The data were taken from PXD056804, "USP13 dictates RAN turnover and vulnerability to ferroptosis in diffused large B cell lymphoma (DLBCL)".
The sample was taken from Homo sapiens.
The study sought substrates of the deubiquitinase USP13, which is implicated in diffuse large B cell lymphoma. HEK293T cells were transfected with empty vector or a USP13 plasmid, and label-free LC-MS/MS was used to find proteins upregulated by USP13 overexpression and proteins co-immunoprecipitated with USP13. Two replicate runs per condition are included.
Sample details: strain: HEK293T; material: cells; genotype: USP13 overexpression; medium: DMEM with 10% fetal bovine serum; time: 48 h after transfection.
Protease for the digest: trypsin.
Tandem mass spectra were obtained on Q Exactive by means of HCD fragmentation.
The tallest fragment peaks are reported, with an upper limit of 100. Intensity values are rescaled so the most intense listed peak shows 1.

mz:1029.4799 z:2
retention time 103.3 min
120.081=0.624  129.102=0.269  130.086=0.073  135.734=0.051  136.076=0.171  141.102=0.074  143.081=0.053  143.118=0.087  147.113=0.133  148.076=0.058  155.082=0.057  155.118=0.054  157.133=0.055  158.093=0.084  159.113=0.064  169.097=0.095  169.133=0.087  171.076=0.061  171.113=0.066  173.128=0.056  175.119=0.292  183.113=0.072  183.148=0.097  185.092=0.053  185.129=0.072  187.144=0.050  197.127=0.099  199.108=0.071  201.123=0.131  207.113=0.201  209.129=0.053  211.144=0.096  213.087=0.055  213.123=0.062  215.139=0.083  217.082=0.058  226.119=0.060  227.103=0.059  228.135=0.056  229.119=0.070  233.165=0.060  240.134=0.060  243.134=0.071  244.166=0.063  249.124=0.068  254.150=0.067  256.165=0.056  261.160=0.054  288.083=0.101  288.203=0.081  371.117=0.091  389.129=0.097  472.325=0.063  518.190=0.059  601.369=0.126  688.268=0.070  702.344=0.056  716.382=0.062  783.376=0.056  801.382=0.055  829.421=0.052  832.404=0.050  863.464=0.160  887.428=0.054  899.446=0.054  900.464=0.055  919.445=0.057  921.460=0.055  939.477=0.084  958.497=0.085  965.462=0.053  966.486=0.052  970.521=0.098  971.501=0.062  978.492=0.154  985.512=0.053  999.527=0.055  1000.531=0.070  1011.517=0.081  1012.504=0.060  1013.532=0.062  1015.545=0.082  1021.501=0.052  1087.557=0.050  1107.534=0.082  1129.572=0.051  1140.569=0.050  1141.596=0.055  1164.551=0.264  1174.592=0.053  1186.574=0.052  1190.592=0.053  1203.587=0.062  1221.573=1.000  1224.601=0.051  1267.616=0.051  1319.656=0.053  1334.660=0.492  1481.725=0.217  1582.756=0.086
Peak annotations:
175.12,y1
288.20,y2
472.33,y4
601.37,y5
863.46,y7
978.49,y8
1107.53,y9
1164.55,y10
1221.57,y11
1334.66,y12
1481.73,y13
158.09,y1-NH3
783.38,y14-NH3²⁺
171.08,b2-H2O
143.12,LG-CO internal
157.13,AL-CO internal
171.11,LG internal
185.13,AL internal
217.08,DT internal
228.14,LGG internal
233.17,FL-CO internal
249.12,TF internal
261.16,FL internal
120.08,imm F
Sequence: STNGDTFLGGEDFDQ(deam)ALLR with an M+1 precursor
Confidence: 45%
Not ruled out: STN(deam)GDTFLGGEDFDQ(deam)ALLR (prob. 40%)
A deamidated peptide is hard to tell from a heavier isotope of the unmodified one.
Protein match: Stress-70 protein, mitochondrial (HSPA9, P38646) | Protein positions: 266-284 | Organism: Homo sapiens | Precursor neutral mass: 2056.945 Da (M+1 peak)